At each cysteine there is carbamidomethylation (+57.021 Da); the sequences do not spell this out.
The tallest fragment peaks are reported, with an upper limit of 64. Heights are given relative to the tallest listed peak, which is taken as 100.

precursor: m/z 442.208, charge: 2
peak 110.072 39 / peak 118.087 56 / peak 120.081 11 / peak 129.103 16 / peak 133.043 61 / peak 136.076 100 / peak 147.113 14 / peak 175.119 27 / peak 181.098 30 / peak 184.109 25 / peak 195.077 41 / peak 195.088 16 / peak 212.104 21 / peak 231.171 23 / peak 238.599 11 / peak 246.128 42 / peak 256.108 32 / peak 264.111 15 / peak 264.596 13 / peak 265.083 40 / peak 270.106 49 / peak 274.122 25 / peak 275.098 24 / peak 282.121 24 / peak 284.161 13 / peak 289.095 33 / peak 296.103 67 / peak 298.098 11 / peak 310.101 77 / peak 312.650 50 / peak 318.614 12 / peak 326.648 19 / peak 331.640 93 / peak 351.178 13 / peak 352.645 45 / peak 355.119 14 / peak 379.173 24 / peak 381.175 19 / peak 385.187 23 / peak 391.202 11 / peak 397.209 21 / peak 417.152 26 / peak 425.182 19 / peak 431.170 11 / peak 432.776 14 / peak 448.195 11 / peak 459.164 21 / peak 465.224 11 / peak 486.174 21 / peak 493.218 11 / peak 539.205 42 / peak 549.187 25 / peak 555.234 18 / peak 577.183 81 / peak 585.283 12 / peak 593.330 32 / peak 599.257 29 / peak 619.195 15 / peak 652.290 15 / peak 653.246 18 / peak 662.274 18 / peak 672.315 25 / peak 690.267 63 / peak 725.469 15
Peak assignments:
m/z 118.087: y1
m/z 231.171: y2
m/z 391.202: y3
m/z 585.283: y5
m/z 672.315: y6
m/z 385.187: y7++
m/z 212.104: b2
m/z 493.218: b5
m/z 653.246: b6
m/z 195.077: b2-NH3
m/z 238.599: b5-NH3++
m/z 318.614: b6-NH3++
m/z 184.109: a2
m/z 465.224: a5
m/z 110.072: imm. H
m/z 133.043: imm. C(cam)
Top candidate: NPSGHCLV
Match probability: 99%
Modified residues: only the fixed ones
Monoisotopic mass: 882.4018 Da
Explained intensity: 22%
Cleavages seen: 6 of 7
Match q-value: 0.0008
From protein: Mucin-5B (MUC5B, Q9HC84)
Protein positions: 1181-1188
Cleavage: one end was not made by the enzyme
Order not shown by the fragments: G4-H5

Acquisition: Species: Homo sapiens. The sample: material: sputum. Enzymatic digestion was performed using trypsin. Instrument used: Q Exactive HF.